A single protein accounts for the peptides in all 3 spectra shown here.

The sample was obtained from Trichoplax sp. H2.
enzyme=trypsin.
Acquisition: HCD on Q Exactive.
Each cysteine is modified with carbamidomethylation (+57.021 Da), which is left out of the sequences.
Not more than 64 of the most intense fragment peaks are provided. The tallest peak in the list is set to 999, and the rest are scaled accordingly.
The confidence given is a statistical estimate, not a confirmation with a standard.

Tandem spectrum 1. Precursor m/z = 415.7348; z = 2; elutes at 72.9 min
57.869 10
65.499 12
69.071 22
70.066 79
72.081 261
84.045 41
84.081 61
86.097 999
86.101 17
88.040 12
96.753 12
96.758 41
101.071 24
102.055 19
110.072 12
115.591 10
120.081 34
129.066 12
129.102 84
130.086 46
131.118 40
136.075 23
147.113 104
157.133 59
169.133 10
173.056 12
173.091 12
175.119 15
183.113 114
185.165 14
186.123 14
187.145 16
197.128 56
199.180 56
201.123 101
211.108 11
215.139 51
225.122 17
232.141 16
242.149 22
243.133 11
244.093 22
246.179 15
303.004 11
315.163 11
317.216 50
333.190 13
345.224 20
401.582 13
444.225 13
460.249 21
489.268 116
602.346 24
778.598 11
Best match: EVIGDAVK
Match confidence: 95%
Fragment ions:
147.113 → y1
246.179 → y2
317.216 → y3
489.268 → y5
602.346 → y6
129.102 → y1-H2O
130.086 → y1-NH3
211.108 → b2-H2O
102.055 → a1
201.123 → a2
173.056 → int GD
244.093 → int GDA
72.081 → V immonium
84.045 → E-H2O immonium
84.081 → K-NH3 immonium
86.097 → L/I immonium
88.040 → D immonium

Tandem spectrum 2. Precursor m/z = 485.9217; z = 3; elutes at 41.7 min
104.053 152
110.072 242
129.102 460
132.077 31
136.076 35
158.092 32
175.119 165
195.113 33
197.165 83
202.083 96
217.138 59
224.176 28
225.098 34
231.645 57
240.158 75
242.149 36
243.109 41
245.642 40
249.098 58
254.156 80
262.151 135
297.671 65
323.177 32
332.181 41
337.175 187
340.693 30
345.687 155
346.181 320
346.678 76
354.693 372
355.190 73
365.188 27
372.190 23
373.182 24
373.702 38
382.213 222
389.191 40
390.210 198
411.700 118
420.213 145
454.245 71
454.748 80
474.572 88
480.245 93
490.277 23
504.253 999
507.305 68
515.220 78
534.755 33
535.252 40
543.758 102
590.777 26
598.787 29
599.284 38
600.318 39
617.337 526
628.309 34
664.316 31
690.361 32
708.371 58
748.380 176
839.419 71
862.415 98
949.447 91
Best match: KIQHSNMLNQSR
Match confidence: 99%
Fragment ions:
175.119 → y1
262.151 → y2
390.210 → y3
504.253 → y4
617.337 → y5
748.380 → y6
862.415 → y7
949.447 → y8
543.758 → y9(2+)
507.305 → b4
254.156 → b4(2+)
297.671 → b5(2+)
354.693 → b6(2+)
839.419 → b7
420.213 → b7(2+)
158.092 → y1-NH3
373.182 → y3-NH3
534.755 → y9-H2O(2+)
598.787 → y10-H2O(2+)
224.176 → b2-H2O
490.277 → b4-NH3
245.642 → b4-NH3(2+)
345.687 → b6-H2O(2+)
346.181 → b6-NH3(2+)
411.700 → b7-NH3(2+)
480.245 → precursor-NH3(3+)
202.083 → int SN
225.098 → int HS
242.149 → int IQ
243.109 → int NQ
104.053 → M immonium
110.072 → H immonium
535.252 → y9-H2O(2+) iso1
599.284 → y10-H2O(2+) iso1

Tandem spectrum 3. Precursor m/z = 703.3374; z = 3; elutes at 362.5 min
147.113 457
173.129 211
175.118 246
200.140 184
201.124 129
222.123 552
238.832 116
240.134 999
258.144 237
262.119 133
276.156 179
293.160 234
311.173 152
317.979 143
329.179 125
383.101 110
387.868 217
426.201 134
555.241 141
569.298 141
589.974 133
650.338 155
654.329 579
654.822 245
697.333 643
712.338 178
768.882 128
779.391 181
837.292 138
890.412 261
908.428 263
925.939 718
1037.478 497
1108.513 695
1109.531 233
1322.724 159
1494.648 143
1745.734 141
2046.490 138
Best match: EKADEIDAKAEEEFNIEK
Match confidence: 99%
Fragment ions:
147.113 → y1
276.156 → y2
650.338 → y5
779.391 → y6
908.428 → y7
1037.478 → y8
1108.513 → y9
654.329 → y11(2+)
890.412 → y15(2+)
925.939 → y16(2+)
258.144 → b2
329.179 → b3
240.134 → b2-H2O
311.173 → b3-H2O
426.201 → b4-H2O
555.241 → b5-H2O
697.333 → precursor-H2O(3+)
200.140 → int KA
262.119 → int FN

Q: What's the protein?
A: V-type proton ATPase subunit E (TRIADDRAFT_63784, B3RT30, Trichoplax adhaerens).

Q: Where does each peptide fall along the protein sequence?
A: EKADEIDAKAEEEFNIEK (25-42), KIQHSNMLNQSR (69-80), EVIGDAVK (146-153).

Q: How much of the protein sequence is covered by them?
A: covered=38; length=226 residues; coverage=17%